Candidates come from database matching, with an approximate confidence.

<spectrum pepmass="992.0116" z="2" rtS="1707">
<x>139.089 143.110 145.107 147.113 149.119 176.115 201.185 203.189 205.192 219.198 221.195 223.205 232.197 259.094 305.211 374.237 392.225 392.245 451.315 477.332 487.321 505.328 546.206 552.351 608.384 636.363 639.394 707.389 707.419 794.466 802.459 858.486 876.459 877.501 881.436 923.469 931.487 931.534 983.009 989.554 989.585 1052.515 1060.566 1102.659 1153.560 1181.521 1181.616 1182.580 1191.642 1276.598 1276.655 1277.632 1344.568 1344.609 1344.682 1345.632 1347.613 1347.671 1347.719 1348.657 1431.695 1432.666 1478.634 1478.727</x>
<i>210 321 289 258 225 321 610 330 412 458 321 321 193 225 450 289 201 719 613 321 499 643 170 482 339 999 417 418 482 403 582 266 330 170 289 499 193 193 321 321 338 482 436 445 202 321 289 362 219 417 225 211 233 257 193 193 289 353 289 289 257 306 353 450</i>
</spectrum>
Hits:
* [iTRAQ8plex]-SLMASEEEYSTK[iTRAQ8plex] (99%)
Theoretical neutral mass: 1982.0128 Da; Matched intensity: 42%; Bond coverage: 9 of 11; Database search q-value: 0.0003; Source protein: Tropomyosin 2 (TPM2, A0ABI7X2V9); Measured neutral mass: 1982.009 Da
Annotation: 636.363 is b3; 392.245 is b1; 505.328 is b2; 451.315 is y1; 802.459 is y4; 923.469 is b6; 487.321 is b2-H2O; 707.419 is b4; 1052.515 is b7; 305.211 is tag ion; 1478.727 is y10; 1060.566 is y6; 639.394 is y3; 1276.598 is y8; 1347.671 is y9; 608.384 is a3; 477.332 is a2; 983.009 is precursor-H2O²⁺; 1344.609 is b9; 931.487 is y5

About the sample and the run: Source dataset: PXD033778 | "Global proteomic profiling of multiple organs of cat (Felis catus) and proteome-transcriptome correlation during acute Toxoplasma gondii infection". Sample organism: Felis catus. Sample details: time: 7 days post-infection. The enzyme used for digestion was trypsin. The measurements were made on TripleTOF 5600.